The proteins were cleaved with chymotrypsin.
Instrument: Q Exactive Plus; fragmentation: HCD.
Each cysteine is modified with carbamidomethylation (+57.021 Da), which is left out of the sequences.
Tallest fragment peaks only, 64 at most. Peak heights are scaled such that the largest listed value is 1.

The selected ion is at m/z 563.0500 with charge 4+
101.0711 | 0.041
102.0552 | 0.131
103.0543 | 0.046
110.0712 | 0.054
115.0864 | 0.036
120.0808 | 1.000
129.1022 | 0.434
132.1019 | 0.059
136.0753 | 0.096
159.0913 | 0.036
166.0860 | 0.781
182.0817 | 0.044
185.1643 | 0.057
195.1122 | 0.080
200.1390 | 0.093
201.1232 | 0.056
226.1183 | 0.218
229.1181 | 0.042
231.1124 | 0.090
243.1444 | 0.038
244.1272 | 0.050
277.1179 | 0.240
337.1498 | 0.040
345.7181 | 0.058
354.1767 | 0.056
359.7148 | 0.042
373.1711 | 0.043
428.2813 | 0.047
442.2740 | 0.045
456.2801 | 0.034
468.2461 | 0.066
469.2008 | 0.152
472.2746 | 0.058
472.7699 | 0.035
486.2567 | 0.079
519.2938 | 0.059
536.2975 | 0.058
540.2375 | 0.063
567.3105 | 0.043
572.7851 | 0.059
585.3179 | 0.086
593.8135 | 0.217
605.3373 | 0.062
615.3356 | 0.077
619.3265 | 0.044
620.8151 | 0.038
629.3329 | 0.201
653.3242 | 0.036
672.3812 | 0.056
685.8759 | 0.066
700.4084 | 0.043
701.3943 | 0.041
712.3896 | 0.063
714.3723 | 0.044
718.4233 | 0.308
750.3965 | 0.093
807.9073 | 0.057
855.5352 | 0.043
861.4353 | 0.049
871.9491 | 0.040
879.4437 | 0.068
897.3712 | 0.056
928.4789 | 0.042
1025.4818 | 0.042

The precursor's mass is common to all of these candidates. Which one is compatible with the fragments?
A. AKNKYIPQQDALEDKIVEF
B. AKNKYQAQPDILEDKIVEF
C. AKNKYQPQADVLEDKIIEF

Selected: A, AKNKYIPQQDALEDKIVEF.

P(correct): 0.99
Ions assigned:
120.0808	immonium F
166.0860	y1
718.4233	b6
277.1179	y2-H2O
226.1183	internal-PQ
593.8135	b10^2
629.3329	b11^2
469.2008	internal-PQQD
102.0552	immonium E
136.0753	immonium Y
200.1390	b2
750.3965	y6
486.2567	internal-LEDK
879.4437	y7
685.8759	b12^2
540.2375	internal-PQQDA
605.3373	b5
519.2938	internal-NKYI
472.2746	b8^2
536.2975	b9^2
807.9073	b14^2
201.1232	internal-VE-CO
354.1767	internal-PQQ
244.1272	internal-DK
861.4353	y7-H2O
442.2740	b4
619.3265	b16^3
700.4084	b6-H2O
373.1711	internal-EDK
229.1181	internal-VE
359.7148	b6^2
701.3943	b6-NH3
101.0711	immonium Q
871.9491	b15^2
620.8151	b11-NH3^2
243.1444	internal-KN
653.3242	internal-PQQDAL
456.2801	internal-DKIV